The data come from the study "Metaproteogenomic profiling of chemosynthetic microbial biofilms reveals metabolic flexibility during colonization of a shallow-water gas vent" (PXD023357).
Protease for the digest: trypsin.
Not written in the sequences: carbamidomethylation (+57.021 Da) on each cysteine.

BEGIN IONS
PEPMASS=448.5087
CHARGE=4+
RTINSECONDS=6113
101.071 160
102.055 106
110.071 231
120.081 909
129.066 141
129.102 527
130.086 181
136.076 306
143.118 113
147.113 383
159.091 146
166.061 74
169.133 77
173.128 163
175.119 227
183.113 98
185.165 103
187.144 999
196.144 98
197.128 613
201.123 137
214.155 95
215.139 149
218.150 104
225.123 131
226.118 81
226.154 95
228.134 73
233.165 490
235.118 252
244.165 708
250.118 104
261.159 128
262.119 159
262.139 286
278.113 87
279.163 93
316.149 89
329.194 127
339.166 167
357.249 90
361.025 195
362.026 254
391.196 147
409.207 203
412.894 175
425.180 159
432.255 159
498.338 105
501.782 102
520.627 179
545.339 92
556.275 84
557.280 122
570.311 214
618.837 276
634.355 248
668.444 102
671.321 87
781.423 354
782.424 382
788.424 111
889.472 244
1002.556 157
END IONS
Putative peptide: TIQIVPHITNEIKER (0.99)
Modifications: none | Formula: C79H135N23O24 | Calculated mass: 1790.0050 Da | Precursor mass error: +0.4 ppm | Bond coverage: 9 of 14 | Observed mass: 1790.006 Da | Residues whose order the peaks leave open: T1-I2, Q3-V5, N10-E11, K13-E14
What each peak is:
187.144 → a2
197.128 → b2-H2O
618.837 → y10^2
889.472 → y7
110.071 → immonium H
175.119 → y1
570.311 → y9^2
412.894 → y10^3
101.071 → immonium Q
432.255 → y3
1002.556 → y8
215.139 → b2
788.424 → y6
102.055 → immonium E
501.782 → y8^2
545.339 → y4